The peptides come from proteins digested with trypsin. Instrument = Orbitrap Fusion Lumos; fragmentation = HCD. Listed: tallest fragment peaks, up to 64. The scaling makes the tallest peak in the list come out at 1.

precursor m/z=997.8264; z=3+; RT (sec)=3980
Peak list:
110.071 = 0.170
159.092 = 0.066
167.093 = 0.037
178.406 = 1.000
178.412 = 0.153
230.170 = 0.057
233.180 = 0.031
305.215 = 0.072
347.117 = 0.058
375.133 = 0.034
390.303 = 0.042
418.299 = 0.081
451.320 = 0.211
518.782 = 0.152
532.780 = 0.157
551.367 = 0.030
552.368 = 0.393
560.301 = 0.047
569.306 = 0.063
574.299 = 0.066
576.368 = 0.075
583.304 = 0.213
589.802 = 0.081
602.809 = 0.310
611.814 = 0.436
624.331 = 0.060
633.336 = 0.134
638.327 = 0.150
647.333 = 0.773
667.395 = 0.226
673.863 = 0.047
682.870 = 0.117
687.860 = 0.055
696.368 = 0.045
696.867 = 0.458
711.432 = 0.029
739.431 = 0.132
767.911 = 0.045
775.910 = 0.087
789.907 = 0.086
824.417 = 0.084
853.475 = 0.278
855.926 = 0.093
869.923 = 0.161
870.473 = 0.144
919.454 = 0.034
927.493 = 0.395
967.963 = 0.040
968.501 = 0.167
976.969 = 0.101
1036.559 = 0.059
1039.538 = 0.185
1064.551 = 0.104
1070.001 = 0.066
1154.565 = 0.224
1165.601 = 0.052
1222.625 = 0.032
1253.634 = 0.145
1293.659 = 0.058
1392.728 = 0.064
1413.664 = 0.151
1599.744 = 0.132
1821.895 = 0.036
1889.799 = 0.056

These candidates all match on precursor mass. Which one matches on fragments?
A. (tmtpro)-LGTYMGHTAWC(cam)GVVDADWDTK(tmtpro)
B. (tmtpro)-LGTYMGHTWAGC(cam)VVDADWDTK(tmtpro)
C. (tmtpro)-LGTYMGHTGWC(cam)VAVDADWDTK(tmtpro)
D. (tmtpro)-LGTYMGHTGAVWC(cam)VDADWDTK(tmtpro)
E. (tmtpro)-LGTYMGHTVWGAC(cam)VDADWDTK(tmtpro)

Answer: D

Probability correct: 99%
Peak assignments:
ion	m/z
Imm-H	110.071
Imm-W	159.092
tag ion	305.215
WC(cam) internal	347.117
C(cam)VD internal	375.133
a1	390.303
b1	418.299
y1	451.320
b7++	532.780
y2	552.368
b8-H2O++	574.299
b3	576.368
b8++	583.304
b9-H2O++	602.809
b9++	611.814
b10-H2O++	638.327
b10++	647.333
y3	667.395
b11-H2O++	687.860
b11++	696.867
a4	711.432
b4	739.431
b12++	789.907
y4	853.475
b13++	869.923
b5	870.473
b14++	919.454
b6	927.493
b15-H2O++	967.963
y5	968.501
b15++	976.969
a7	1036.559
y6	1039.538
b7	1064.551
b17++	1070.001
y7	1154.565
b8	1165.601
b9	1222.625
y8	1253.634
b10	1293.659
b11	1392.728
y9	1413.664
y10	1599.744